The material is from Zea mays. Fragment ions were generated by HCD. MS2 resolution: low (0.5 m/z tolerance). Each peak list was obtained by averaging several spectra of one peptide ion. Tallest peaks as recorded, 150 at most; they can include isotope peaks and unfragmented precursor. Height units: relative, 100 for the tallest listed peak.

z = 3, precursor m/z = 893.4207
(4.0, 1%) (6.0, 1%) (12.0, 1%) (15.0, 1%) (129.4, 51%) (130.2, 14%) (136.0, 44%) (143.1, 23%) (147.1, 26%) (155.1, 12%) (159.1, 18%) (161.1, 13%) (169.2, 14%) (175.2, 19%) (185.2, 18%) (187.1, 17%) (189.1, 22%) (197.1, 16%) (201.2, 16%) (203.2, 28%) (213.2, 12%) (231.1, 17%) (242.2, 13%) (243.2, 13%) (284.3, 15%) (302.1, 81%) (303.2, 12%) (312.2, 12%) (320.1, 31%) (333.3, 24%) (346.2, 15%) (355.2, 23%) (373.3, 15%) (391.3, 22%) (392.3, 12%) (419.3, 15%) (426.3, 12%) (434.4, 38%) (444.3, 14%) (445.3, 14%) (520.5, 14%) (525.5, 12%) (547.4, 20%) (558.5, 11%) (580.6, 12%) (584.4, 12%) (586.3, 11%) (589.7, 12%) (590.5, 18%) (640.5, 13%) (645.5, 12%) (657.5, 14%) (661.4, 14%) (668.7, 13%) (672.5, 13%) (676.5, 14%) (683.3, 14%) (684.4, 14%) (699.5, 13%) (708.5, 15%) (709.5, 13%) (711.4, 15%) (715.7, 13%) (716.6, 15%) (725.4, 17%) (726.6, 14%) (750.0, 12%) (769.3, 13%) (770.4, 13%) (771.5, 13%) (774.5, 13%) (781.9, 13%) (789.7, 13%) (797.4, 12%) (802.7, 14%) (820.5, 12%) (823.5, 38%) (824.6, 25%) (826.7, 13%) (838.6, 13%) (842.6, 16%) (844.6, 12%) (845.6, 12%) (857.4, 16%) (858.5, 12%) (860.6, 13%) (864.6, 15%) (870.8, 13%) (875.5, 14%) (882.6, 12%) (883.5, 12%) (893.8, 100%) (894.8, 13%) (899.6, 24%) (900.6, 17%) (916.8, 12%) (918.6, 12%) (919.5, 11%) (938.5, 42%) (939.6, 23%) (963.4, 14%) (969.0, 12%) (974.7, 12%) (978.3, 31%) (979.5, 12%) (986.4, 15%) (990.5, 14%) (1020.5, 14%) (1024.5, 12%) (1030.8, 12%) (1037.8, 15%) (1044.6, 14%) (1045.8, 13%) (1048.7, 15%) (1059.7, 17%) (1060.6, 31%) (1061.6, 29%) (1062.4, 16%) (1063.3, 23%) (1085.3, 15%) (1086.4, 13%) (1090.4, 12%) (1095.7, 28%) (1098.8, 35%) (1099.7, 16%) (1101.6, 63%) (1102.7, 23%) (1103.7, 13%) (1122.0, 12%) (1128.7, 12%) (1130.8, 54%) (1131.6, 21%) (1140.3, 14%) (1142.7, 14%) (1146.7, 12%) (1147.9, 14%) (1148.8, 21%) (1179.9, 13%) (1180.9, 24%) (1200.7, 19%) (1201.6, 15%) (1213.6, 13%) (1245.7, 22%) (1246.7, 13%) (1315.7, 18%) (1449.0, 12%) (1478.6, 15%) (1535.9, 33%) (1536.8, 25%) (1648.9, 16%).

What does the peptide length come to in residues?
Its length is 24 residues.

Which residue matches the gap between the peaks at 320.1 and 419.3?
Delta = 99.2; match: valine (V) (residue mass 99.1).

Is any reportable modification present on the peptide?
The answer is yes: oxidation on M7.

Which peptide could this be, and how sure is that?
STMVAAM[+15.9949]ANHLGYDVYDFELTSVK
Match probability: 0.99

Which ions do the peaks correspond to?
Imm-Y = 136.0, y1 = 147.1, a2 = 161.1, b2 = 189.1, b3-H2O = 302.1, b3 = 320.1, y3 = 333.3, a4 = 391.3, b4 = 419.3, y4 = 434.4, y5 = 547.4, y6 = 676.5, b15++ = 789.7, y7 = 823.5, y7 iso1 = 824.6, b9-H2O = 875.5, y8 = 938.5, y8 iso1 = 939.6, y18++ = 1059.7, y9 = 1101.6, y9 iso1 = 1102.7, y20++ = 1130.8, y10 or b12 = 1200.7, y22++ = 1245.7, y11 = 1315.7, y13 = 1535.9, y13 iso1 = 1536.8, y14 = 1648.9

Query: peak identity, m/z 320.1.
What appears at m/z 320.1 is b3, namely the first 3 residues (STM), charge 1+.